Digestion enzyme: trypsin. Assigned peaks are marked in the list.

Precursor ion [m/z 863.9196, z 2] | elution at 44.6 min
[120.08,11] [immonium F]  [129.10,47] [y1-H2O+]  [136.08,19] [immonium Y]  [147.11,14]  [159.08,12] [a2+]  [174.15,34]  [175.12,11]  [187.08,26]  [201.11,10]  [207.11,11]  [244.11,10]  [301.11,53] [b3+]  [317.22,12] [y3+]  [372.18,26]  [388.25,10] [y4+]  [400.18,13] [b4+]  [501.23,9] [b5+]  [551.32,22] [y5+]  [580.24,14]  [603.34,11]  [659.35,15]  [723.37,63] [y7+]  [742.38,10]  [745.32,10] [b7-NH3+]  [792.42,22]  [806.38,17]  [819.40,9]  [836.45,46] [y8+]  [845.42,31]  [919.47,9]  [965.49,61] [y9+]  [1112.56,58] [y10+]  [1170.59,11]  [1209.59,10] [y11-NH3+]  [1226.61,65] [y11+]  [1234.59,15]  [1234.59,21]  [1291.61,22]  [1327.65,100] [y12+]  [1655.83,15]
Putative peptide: GENVTNFEIGDYAGIK
ID confidence: 0.99
Runners-up: none in contention
Explained intensity: 63%
Cleavages seen: 10 of 15
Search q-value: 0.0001
Precursor neutral mass: 1725.825 Da
Residues the ladder does not order: G1-N3, G10-D11, G14-K16